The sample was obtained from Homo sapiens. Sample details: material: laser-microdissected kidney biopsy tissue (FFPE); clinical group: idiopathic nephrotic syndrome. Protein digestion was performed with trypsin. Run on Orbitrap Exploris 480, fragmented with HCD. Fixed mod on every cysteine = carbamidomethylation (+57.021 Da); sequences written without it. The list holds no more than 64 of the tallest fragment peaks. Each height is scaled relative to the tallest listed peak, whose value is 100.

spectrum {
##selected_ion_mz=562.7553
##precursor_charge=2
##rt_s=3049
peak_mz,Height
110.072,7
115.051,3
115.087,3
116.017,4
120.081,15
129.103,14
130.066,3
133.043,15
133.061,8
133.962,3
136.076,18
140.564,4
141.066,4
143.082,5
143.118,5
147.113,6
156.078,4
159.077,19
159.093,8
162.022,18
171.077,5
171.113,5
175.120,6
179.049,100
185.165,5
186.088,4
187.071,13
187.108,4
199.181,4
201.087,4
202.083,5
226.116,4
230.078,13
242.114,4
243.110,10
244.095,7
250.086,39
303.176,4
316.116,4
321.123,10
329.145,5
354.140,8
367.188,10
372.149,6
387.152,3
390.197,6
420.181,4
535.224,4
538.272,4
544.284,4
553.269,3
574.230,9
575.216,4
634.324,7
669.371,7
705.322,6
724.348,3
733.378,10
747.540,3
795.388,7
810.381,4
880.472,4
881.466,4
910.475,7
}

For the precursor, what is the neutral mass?
Mass (neutral) 1123.496 Da, computed as (m/z − 1.00728) × 2.

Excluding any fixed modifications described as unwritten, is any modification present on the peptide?
No, there is none to report.

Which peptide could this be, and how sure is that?
EGGQYGLVAAC 99%

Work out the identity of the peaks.
115.051 = int. GG; 115.087 = int. AA-CO; 133.043 = C(cam) immonium; 136.076 = Y immonium; 143.082 = int. AA; 143.118 = int. GL-CO; 159.077 = a2; 171.113 = int. GL; 179.049 = y1; 186.088 = int. GQ; 187.071 = b2; 243.110 = int. GGQ; 244.095 = b3; 250.086 = y2; 321.123 = y3; 354.140 = b4-H2O; 372.149 = b4; 574.230 = b6-H2O; 575.216 = b6-NH3; 705.322 = b7

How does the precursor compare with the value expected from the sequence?
A theoretical m/z of 562.7557 puts the error at -0.7 ppm.

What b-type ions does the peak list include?
b2, b3, b4 and b7.